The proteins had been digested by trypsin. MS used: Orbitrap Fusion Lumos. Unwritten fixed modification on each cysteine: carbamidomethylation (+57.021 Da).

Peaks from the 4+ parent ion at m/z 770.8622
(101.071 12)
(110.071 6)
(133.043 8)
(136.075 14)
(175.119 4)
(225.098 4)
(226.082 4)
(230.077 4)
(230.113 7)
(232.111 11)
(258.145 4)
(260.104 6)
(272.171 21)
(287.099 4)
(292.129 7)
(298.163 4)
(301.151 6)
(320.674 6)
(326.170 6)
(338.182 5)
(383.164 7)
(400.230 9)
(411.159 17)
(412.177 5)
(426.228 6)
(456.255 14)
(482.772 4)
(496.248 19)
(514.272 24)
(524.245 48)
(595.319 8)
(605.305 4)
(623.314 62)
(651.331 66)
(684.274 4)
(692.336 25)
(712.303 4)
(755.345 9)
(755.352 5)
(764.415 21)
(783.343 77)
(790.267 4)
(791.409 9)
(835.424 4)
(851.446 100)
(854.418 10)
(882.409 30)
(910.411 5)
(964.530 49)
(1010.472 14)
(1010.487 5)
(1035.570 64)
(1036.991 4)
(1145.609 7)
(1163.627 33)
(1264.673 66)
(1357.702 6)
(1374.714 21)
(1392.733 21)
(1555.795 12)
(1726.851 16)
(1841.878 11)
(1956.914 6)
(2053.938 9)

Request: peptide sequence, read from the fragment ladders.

The neutral mass calculated from the precursor m/z 770.8622 and charge 4+ is 3079.420 Da.

Start at 19.018 (water plus a proton) and follow the y series from the C-terminus:
y1 175.119: +156.101 = R
y2 272.171: +97.052 = P
y3 400.230: +128.059 = Q
y4 514.272: +114.042 = N
y5 651.331: +137.059 = H
y6 764.415: +113.084 = L/I
y7 851.446: +87.031 = S
y8 964.530: +113.084 = L/I
y9 1035.570: +71.040 = A
y10 1163.627: +128.057 = Q
y11 1264.673: +101.046 = T
y12 1392.733: +128.060 = Q
y13 1555.795: +163.062 = Y
y15 1726.851: +171.056 = a mass that would fit G + N
y16 1841.878: +115.027 = D
y17 1956.914: +115.036 = D
Difference between MH+ and the last y ion: 1123.51 = an unread stretch

The b series goes from the N-terminus, and its starting value is a proton (1.007):
b? 411.159: +410.152 = an unread stretch
b? 524.245: +113.086 = L/I
b? 623.314: +99.069 = V
b? 783.343: +160.029 = C(+57.02)
b? 882.409: +99.066 = V
b? 1010.472: +128.063 = Q

Between the cleavages of b 1010.472 and y 1956.914, by the precursor mass: 114.05 = N

So far the sequence reads {410.152}LVCVQNDD{171.056}YQTQALSLHNQPR, with masses in place of the unread parts. Leu and Ile weigh the same, so both are written L.

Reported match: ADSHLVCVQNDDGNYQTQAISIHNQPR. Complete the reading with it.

- ADSH: calculated 410.155, observed 410.152
- GN: calculated 171.064, observed 171.056
Peptide mass: 3079.417 Da (calculated).

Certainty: 0.99
Ions assigned:
  851.446 y7
  783.343 b7
  1264.673 y11
  651.331 y5
  1035.570 y9
  623.314 b6
  964.530 y8
  524.245 b5
  1163.627 y10
  882.409 b8
  514.272 y4
  272.171 y2
  1374.714 y12-H2O
  764.415 y6
  1392.733 y12
  496.248 a5
  411.159 b4
  1726.851 y15
  136.075 Y immonium
  1010.472 b9
  1555.795 y13
  101.071 Q immonium
  232.111 VC-CO internal
  1841.878 y16
  854.418 a8
  400.230 y3
  2053.938 y18-NH3
  595.319 a6
  133.043 C(cam) immonium
  230.113 QT internal
  292.129 YQ internal
  1145.609 y10-H2O
  383.164 a4
  110.071 H immonium
  426.228 y7²⁺
  326.170 y5²⁺
  301.151 TQA internal
  260.104 VC internal
  1956.914 y17
  338.182 SHL internal
  755.352 a7
  225.098 SH internal
  175.119 y1
  605.305 b6-H2O
  835.424 y14²⁺
  287.099 DGN internal
  482.772 y8²⁺
  230.077 ND internal